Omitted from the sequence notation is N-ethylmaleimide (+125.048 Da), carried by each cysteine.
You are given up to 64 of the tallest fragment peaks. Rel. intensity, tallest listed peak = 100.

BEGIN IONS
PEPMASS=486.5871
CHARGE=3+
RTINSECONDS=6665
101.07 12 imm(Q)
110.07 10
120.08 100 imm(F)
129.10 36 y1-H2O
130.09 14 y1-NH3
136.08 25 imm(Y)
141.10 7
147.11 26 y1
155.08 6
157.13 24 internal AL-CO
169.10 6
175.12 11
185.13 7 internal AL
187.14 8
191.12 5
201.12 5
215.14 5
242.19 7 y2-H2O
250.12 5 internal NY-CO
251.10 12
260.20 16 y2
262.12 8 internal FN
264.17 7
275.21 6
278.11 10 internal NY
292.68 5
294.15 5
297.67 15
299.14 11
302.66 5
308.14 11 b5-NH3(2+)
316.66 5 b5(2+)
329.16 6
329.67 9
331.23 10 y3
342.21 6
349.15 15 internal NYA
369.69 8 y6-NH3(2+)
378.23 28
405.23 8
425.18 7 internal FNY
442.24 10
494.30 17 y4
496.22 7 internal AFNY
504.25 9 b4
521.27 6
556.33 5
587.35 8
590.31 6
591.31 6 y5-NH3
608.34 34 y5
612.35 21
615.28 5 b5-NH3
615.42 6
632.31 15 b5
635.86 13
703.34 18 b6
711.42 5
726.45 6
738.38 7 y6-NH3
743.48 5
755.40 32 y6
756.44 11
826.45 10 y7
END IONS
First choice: M(ox)KIDQAFNYALK - 0.99
Chemical formula: C66H104N16O19S
Bond coverage: 8 of 11
Protein match: E3 SUMO-protein ligase RanBP2 (Nup358, A0A0B4K7J2)
Taxon: Drosophila melanogaster
Observed mass: 1456.739 Da
Residues whose order the peaks leave open: M1-D4
Likely interfering peptide: GRDLIGVQNLIKK (3+, m/z 485.30): y2 275.21, b3 329.16, b4 442.24, b6 612.35, y5 615.42, b7 711.42, y6 743.48

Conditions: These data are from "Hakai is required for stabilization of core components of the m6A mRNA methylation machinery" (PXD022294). The biological material was derived from Drosophila melanogaster. The sample: strain: S2R+; material: cells; genotype: control knockdown (lacZ dsRNA). Digest: trypsin. Spectra were recorded on Q Exactive Plus using HCD fragmentation.